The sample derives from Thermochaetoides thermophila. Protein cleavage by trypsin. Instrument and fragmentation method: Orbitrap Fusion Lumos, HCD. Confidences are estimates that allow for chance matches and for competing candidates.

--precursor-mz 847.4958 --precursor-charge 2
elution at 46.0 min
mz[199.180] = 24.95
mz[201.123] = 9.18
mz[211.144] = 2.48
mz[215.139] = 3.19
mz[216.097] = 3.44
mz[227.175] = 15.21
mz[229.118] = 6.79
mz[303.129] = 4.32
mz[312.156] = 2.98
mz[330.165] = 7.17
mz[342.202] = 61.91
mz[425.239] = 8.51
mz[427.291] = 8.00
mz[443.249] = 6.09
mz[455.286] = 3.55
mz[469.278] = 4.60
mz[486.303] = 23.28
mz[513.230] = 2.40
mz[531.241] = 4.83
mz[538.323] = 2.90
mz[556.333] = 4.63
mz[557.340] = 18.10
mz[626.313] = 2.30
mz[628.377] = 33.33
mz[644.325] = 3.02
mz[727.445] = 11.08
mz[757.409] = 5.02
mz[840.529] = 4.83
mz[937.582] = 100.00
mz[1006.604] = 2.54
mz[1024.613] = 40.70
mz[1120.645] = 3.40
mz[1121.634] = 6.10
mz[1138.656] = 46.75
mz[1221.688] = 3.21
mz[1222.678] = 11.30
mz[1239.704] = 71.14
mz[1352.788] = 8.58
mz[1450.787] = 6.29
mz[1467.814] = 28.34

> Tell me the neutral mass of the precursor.
It is 1692.977 Da, since (m/z − 1.00728) × 2 gives that value.

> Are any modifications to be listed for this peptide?
Nope.

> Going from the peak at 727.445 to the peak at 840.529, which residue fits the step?
The gap equals 113.084 and corresponds to leucine or isoleucine (L/I), which has a residue mass of 113.084.

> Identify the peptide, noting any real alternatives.
IIDITNSPLVAAPTLR (99%)

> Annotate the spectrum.
937.582 y9, 1239.704 y12, 342.202 b3, 1138.656 y11, 1024.613 y10, 628.377 y6, 1467.814 y14, 199.180 a2, 486.303 y4, 557.340 y5, 227.175 b2, 1222.678 y12-17, 727.445 y7, 201.123 int ID-28, 1352.788 y13, 427.291 a4, 330.165 int DIT, 229.118 int ID, 1450.787 y14-17, 1121.634 y11-17, 443.249 int IDIT, 757.409 b7, 840.529 y8, 556.333 b5, 469.278 y4-17, 303.129 int TNS, 455.286 b4, 216.097 int TN, 1221.688 y12-18, 215.139 int IT, 312.156 int DIT-18, 538.323 b5-18, 1006.604 y10-18, 211.144 int PL